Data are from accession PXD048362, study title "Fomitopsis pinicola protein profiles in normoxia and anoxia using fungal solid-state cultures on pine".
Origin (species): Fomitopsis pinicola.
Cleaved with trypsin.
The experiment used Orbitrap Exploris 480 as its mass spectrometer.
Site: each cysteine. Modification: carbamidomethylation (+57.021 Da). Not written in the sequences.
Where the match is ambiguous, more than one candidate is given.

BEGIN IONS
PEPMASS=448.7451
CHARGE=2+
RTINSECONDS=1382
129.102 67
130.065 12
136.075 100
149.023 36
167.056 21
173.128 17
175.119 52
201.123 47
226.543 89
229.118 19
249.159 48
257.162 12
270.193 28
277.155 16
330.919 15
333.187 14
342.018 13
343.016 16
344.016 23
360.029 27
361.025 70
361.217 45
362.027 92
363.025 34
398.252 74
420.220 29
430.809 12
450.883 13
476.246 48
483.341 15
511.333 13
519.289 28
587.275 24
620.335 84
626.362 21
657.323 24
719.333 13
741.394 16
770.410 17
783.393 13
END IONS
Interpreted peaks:
* 175.119 = y1
* 333.187 = y3
* 420.220 = y4
* 519.289 = y5
* 620.335 = y6
* 783.393 = y7
* 277.155 = b2
* 249.159 = a2
* 136.075 = imm. Y
Best candidate: LYTVSTGR
Match probability: 0.99
Could also be: nothing close
Mods: none
Calculated monoisotopic mass: 895.4763 Da
Mass error: -0.8 ppm
Explained intensity: 28%
Neutral mass: 895.476 Da
Looks chimeric with: RLQLDDQDSVR [z=3] - b2 270.193, y3 361.217, b3 398.252, y4 476.246, b4 511.333, b5 626.362, y6 719.333, b6 741.394